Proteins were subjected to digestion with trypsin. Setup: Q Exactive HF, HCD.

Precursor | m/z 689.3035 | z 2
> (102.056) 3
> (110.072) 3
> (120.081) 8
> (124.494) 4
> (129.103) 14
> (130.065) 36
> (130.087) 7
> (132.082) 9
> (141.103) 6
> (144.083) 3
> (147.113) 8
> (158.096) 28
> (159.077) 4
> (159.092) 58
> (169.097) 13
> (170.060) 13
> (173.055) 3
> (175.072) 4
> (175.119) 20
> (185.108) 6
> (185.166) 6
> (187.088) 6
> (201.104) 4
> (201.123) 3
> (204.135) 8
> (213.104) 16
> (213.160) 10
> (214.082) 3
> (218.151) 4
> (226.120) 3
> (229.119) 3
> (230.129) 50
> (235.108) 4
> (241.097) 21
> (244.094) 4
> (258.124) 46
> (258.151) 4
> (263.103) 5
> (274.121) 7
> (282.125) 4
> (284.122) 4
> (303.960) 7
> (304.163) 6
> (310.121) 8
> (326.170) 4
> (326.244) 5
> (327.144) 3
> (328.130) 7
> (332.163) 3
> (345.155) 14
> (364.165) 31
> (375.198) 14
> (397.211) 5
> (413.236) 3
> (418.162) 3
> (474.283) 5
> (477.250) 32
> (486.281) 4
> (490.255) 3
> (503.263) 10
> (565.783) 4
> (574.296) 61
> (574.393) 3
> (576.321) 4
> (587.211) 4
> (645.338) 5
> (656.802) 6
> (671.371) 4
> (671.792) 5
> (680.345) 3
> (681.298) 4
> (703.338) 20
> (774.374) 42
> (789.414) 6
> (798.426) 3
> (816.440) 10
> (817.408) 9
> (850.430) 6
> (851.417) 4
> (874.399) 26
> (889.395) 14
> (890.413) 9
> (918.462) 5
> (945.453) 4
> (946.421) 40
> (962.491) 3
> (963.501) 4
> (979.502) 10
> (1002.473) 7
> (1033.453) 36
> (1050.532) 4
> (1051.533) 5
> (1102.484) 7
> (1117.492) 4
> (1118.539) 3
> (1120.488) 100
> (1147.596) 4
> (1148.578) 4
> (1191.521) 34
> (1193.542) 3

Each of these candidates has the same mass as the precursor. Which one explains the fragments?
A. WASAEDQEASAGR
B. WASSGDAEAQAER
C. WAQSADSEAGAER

B, that is, WASSGDAEAQAER. Count the b and y ions that match: 6 for A, 13 for B and 7 for C.

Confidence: 99%
Annotation: y1 = 175.12 | y2 = 304.16 | y3 = 375.20 | y5 = 574.30 | y6 = 703.34 | y7 = 774.37 | y8 = 889.40 | y9 = 946.42 | y10 = 1033.45 | y11 = 1120.49 | y12 = 1191.52 | b2 = 258.12 | b3 = 345.16 | y11-H2O = 1102.48 | b3-H2O = 327.14 | a2 = 230.13 | AS internal = 159.08 | GD internal = 173.06 | SS internal = 175.07 | GDA internal = 244.09 | imm E = 102.06 | imm W = 159.09